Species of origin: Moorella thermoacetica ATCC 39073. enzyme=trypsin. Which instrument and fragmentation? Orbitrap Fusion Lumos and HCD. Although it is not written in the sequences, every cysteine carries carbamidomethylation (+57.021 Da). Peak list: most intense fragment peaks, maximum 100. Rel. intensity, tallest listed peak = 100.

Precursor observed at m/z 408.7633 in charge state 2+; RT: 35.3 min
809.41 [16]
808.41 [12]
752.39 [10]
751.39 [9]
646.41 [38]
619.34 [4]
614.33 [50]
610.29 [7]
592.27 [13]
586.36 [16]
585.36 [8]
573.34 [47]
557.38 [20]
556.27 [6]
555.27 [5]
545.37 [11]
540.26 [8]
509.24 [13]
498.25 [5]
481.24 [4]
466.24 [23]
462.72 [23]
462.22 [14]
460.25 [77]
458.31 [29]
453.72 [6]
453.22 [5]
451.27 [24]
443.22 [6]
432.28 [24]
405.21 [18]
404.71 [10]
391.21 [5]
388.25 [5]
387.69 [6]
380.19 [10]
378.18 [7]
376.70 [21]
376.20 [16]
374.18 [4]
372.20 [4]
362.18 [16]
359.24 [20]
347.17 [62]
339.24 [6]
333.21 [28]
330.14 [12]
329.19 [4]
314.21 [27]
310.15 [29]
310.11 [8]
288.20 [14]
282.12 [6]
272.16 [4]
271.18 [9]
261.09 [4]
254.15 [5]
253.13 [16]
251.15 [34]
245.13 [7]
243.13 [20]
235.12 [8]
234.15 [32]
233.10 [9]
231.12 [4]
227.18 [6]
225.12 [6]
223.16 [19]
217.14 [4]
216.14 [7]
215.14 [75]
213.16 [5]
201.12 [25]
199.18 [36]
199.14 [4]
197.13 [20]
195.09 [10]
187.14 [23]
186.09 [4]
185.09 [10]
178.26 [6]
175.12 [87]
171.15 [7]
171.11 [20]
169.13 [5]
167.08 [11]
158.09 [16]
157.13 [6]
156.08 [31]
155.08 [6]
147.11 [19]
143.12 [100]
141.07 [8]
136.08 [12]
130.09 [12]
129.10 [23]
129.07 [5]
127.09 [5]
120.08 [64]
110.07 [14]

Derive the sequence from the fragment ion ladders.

The precursor appears at m/z 408.7633 with charge 2+; its neutral mass is 815.512 Da.

For the y series, read from the C-terminus and start from water plus a proton (19.018):
y1 147.11: +128.09 = K
y2 234.15: +87.04 = S
y3 333.21: +99.06 = V
y4 432.28: +99.07 = V
y5 545.37: +113.09 = L/I
y6 646.41: +101.04 = T
From the final y ion to the full peptide (MH+): 170.11 = a gap consistent with A + V, or G + L/I

b-ion series, N-terminus onward, starting at 1.007 (a proton):
b2 171.11: +170.10 = a gap consistent with A + V, or G + L/I
b3 272.16: +101.05 = T

These singly charged ions give only part of the sequence: <170.10>TLVVSK. L is written for L/I.

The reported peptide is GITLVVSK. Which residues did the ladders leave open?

GI accounts for the 170.10 gap (calc. 170.106).
Its calculated mass is 815.512 Da, and the precursor gives 815.512.

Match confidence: 99%
Labelled peaks: y1 147.11, y2 234.15, y3 333.21, y4 432.28, y5 545.37, y6 646.41, b2 171.11, b3 272.16, y1-H2O 129.10, y1-NH3 130.09, y2-H2O 216.14, b3-H2O 254.15, a2 143.12